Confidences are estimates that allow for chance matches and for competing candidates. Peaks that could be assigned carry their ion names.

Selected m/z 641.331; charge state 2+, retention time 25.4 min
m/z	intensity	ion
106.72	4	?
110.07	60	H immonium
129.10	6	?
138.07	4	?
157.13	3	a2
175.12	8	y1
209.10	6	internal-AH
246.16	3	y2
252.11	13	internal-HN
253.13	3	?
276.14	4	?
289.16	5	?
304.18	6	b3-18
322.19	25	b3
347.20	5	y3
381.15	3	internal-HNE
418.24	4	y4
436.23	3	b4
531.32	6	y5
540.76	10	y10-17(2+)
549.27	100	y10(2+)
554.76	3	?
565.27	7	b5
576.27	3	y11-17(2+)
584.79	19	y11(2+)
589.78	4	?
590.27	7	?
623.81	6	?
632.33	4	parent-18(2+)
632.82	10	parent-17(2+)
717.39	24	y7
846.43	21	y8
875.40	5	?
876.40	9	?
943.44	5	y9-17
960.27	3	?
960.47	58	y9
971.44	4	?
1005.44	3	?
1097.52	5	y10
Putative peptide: LAHNEGELATAR (confidence 0.99)
Elemental formula: C53H88N18O19
Monoisotopic mass: 1280.6473 Da
Matched intensity: 85%
Backbone bonds with an ion: 10 of 11
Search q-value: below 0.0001
Source protein: (S)-2-hydroxy-acid oxidase (Mp_6g17970, A0AAF6BT81)
Protein positions: 85-96
Order not shown by the fragments: G6-E7

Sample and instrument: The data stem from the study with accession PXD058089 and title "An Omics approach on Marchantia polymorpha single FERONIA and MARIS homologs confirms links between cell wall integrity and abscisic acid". Sample: Marchantia polymorpha. Protease: trypsin. Instrument: Q Exactive Plus (fragmentation by HCD).